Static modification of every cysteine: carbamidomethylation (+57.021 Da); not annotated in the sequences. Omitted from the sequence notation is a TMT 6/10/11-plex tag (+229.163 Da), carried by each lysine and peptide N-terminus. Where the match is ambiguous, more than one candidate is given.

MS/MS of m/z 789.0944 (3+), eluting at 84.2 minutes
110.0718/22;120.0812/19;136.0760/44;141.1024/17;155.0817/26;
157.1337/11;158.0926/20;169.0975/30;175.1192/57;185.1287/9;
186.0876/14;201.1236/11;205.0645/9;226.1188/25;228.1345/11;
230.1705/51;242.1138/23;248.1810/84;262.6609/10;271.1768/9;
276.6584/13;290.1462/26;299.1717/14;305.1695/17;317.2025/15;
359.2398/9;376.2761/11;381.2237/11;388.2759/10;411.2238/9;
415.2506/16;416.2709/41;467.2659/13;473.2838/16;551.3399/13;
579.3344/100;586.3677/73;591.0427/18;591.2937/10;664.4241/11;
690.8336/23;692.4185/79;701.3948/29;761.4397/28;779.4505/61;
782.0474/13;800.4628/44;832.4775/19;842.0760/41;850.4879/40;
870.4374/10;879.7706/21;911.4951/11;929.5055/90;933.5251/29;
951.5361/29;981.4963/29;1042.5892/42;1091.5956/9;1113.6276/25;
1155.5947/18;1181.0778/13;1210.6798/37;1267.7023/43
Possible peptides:
1) SVYISATM[Oxidation]GPAIEVDINALR (confidence 99%)
PTMs: oxidation on M8 | Calculated monoisotopic mass: 2364.2562 Da | Error: +2.2 ppm | Explained intensity: 74% | Bond coverage: 18 of 19 | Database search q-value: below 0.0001 | Observed mass: 2364.261 Da
Fragment matches: 136.08 -> imm Y, 141.10 -> internal PA-CO, 155.08 -> internal GP, 157.13 -> internal AI-CO, 158.09 -> y1-NH3, 169.10 -> internal PA, 175.12 -> y1, 185.13 -> internal AI, 186.09 -> internal NA, 201.12 -> internal IS, 205.06 -> internal M[Oxidation]G, 226.12 -> internal GPA, 228.13 -> internal IN, 230.17 -> whole tag, 271.18 -> y2-NH3, 299.17 -> internal INA, 317.20 -> b1, 359.24 -> y3, 388.28 -> a2, 411.22 -> internal PAIE, 416.27 -> b2, 473.28 -> y4, 551.34 -> a3, 579.33 -> b3, 586.37 -> y5, 664.42 -> a4, 692.42 -> b4, 701.39 -> y6, 761.44 -> b5-H2O, 779.45 -> b5, 800.46 -> y7, 832.48 -> b6-H2O, 850.49 -> b6, 911.50 -> y8-H2O, 929.51 -> y8, 933.53 -> b7-H2O, 951.54 -> b7, 1042.59 -> y9, 1091.60 -> b9-CH4SO, 1113.63 -> y10, 1155.59 -> b9, 1210.68 -> y11, 1267.70 -> y12

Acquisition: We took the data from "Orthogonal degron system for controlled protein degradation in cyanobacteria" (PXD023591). Material from Synechococcus elongatus PCC 7942 = FACHB-805 was analysed. Recorded for this sample: strain: PCC 7942; method: TMT labelling, nanoLC-MS/MS Q Exactive HF-X, HCD DDA; mixed conditions: uninduced, 2 h induced, 4 h induced degron system (3 replicates each). Digestion of the proteins employed trypsin.